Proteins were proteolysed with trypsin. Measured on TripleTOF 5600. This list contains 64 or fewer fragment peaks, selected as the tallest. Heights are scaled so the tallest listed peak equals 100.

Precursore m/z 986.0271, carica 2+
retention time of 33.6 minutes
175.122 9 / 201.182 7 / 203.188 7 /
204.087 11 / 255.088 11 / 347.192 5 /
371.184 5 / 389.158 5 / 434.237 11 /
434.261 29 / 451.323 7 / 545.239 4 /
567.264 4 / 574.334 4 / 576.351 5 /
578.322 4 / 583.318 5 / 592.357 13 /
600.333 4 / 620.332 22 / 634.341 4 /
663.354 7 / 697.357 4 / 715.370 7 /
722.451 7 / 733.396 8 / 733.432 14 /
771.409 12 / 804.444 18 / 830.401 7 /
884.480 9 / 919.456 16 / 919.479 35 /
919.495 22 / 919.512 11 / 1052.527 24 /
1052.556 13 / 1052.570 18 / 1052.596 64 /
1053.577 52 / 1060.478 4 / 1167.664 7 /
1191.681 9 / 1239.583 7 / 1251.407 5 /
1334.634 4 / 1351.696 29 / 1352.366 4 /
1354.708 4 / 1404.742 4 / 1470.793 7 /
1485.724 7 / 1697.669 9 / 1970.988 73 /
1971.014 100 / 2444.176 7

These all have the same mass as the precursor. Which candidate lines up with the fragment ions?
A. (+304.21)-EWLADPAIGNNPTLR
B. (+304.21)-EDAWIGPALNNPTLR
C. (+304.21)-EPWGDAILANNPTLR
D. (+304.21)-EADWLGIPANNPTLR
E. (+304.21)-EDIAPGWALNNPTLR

Chosen: A ((+304.21)-EWLADPAIGNNPTLR). b and y ions matched to peaks: 9 for A, 4 for B, 2 for C, 4 for D and 3 for E.

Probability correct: 0.99
Fragment assignments: 175.122 y1+ | 771.409 y7+ | 884.480 y8+ | 1052.596 y10+ | 434.261 b1+ | 620.332 b2+ | 733.432 b3+ | 804.444 b4+ | 919.479 b5+ | 583.318 y5-NH3+ | 697.357 y6-NH3+ | 434.237 y8-NH3++ | 1354.708 b10-NH3+